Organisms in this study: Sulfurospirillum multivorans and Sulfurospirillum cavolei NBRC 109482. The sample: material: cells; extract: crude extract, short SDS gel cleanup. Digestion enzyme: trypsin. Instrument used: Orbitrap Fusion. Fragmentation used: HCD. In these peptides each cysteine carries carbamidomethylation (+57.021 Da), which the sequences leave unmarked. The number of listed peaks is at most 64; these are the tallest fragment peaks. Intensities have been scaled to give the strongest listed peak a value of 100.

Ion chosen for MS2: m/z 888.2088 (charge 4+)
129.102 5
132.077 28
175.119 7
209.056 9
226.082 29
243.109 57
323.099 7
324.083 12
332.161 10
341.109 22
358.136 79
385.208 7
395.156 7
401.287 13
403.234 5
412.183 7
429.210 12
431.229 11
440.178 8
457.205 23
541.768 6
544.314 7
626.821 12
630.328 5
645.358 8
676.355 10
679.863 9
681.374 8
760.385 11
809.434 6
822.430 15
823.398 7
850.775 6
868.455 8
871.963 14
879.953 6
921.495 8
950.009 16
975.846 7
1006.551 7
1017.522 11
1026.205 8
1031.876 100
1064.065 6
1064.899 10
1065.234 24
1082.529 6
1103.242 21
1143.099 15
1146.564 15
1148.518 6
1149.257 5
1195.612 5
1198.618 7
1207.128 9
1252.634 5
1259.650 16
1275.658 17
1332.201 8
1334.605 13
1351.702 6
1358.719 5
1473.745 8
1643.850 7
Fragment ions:
175.119: y1
226.082: b2-NH3
243.109: b2
332.161: internal PAY
341.109: b3-NH3
358.136: b3
385.208: internal DIGV
401.287: y3
429.210: a4
431.229: internal VPAY
440.178: b4-NH3
457.205: b4
544.314: internal PAYVL
630.328: y10²⁺
645.358: y5
679.863: y11²⁺
681.374: internal PAYVLH
760.385: y6
822.430: y14²⁺
850.775: y23³⁺
871.963: y15²⁺
921.495: y16²⁺
950.009: y17²⁺
975.846: y26³⁺
1006.551: y18²⁺
1017.522: y8
1031.876: y28³⁺
1064.065: y19²⁺
1064.899: y29³⁺
1065.234: y29³⁺ 13C
1103.242: y30³⁺
1143.099: y21²⁺
1146.564: y9
1198.618: y22-NH3²⁺
1207.128: y22²⁺
1259.650: y10
1275.658: y23²⁺
1332.201: y24²⁺
1358.719: y11
1473.745: y12
1643.850: y14
Candidates:
* NQDVPAYVLHQSADIGVVGLDVLEEKDEDLLR [0.99]
PTMs: none | Molecular formula: C155H249N41O54 | Calculated mass: 3548.7999 Da | Error: +1.8 ppm | Bonds covered: 23 of 31 | From protein: ATP phosphoribosyltransferase (hisG, A0AA86DXH6) | Observed mass: 3548.806 Da | Stretches of unproven order: N1-Q2, P5-A6, Y7-V8, S12-A13, G19-L20, E25-K26, E28-D29